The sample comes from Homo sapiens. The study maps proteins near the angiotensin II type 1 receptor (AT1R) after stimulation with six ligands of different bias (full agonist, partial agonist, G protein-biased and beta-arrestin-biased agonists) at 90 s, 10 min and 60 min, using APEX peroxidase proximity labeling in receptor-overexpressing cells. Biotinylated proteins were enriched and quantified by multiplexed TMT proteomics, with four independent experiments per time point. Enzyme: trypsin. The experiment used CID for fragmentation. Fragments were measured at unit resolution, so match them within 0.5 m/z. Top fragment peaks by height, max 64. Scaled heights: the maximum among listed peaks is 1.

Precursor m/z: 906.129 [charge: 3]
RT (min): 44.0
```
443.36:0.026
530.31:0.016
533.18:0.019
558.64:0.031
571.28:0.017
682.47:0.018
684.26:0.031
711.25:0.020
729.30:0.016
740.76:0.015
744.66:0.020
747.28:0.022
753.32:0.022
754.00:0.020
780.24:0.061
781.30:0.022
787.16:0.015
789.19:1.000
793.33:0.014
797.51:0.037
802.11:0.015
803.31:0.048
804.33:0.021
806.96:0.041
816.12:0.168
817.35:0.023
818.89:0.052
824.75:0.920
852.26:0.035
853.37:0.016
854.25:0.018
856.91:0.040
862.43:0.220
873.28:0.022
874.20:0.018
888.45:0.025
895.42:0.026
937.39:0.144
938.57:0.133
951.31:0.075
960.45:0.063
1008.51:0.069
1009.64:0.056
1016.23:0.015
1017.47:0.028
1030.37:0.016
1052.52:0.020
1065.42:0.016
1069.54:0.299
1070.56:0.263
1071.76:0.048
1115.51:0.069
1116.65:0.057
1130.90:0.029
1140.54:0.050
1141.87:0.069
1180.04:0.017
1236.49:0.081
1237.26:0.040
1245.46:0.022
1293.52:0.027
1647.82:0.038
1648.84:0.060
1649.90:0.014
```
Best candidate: (tmt)-NVSTGDVNVEM(ox)NAAPGVDLTQLLN
P(correct): 90%
Close rivals: n/a
Molecular formula: C111[13C]4H191N30[15N]O42S
Share of listed intensity explained: 52%
Cleavages seen: 6 of 23
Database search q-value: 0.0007
Organism: Homo sapiens
Precursor neutral mass: 2715.365 Da
Peptide ends: one end was not made by the enzyme
Order not fixed by the main ion series: N1-D6, V7-N12, P15-D18, L19-L22, L23-N24
Annotation:
1069.54: y10
1140.54: y11
803.31: b6
753.32: b12++
789.19: b13++
1647.82: b14
824.75: b14++
1008.51: b18++
1236.49: b22++
684.26: y6-NH3
804.33: b6 isotope